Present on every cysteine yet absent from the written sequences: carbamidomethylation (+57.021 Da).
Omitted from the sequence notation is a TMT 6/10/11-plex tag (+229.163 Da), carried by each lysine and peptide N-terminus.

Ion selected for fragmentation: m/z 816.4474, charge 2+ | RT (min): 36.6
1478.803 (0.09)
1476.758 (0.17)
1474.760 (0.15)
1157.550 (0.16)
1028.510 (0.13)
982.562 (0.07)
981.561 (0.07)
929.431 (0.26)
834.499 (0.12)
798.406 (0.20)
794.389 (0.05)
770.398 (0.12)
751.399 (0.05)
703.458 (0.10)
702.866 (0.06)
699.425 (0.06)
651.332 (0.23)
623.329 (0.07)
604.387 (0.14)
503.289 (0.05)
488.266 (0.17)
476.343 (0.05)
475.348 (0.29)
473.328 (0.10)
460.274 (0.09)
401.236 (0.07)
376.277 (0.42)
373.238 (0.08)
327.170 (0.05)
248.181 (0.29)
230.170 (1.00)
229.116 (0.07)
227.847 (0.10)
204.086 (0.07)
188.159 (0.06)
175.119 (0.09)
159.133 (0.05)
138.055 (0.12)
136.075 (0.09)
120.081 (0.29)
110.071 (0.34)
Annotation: y1 +K (376.277); y2 +V (475.348); y3 +E (604.387); y4 +V (703.458); y5 +M (834.499); y6 +F (981.561); b2 +GN (401.236); b3 +S (488.266); b4 +Y (651.332); b5 +F (798.406); b6 +M (929.431); b7 +V (1028.510); b8 +E (1157.550); a2 (373.238); a3 (460.274); imm(F) (120.081); imm(Y) (136.075); intact tag (230.170); y6 iso1 (982.562)
Match: GNSYFMVEVK [confident]
Mods: only the fixed ones
Molecular formula: C69[13C]8H120N14[15N]2O20S
Calculated monoisotopic mass: 1630.8795 Da
Matched intensity: 64%
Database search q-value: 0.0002
Protein match: Beta-Ala-His dipeptidase (CNDP1, Q96KN2)
Protein's organism: Homo sapiens
Order not shown by the fragments: G1-N2

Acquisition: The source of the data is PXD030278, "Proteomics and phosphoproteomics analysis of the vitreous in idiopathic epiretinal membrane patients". The sample comes from Homo sapiens. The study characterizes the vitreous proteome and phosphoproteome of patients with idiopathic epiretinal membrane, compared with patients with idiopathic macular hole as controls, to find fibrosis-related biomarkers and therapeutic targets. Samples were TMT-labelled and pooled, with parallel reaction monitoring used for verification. The sample: material: vitreous humor. The proteins had been digested by trypsin. Which instrument and fragmentation? Orbitrap Exploris 480 and HCD.